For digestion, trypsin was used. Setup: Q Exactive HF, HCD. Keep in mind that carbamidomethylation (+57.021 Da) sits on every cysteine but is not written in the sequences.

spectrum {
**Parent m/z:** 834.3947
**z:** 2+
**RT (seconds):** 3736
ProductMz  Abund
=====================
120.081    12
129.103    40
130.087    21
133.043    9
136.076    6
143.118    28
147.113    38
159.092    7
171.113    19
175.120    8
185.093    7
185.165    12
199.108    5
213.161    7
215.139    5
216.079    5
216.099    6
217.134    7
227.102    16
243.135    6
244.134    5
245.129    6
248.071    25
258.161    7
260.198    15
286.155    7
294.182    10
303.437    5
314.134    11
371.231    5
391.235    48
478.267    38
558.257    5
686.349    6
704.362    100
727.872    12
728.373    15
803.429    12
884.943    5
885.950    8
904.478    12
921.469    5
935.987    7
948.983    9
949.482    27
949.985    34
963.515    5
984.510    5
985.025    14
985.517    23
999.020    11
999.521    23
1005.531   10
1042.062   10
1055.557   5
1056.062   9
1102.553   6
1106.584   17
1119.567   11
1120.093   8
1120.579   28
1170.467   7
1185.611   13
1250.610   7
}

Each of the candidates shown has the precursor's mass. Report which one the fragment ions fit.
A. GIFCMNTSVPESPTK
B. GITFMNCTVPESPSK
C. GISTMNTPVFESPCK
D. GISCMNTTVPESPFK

(D)
Counting the matched b and y ions gives 2 for A, 2 for B, 2 for C and 11 for D.

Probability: 99%
What each peak is: 147.113 is y1, 294.182 is y2, 391.235 is y3, 478.267 is y4, 704.362 is y6, 803.429 is y7, 904.478 is y8, 1005.531 is y9, 1119.567 is y10, 1250.610 is y11, 171.113 is b2, 129.103 is y1-H2O, 130.087 is y1-NH3, 686.349 is y6-H2O, 1102.553 is y10-NH3, 143.118 is a2, 185.093 is internal SP, 199.108 is internal PE-CO, 216.099 is internal NT, 217.134 is internal PF-CO, 227.102 is internal PE, 245.129 is internal PF, 248.071 is internal SC, 314.134 is internal PES, 558.257 is internal PESPF, 120.081 is imm(F), 133.043 is imm(C(cam))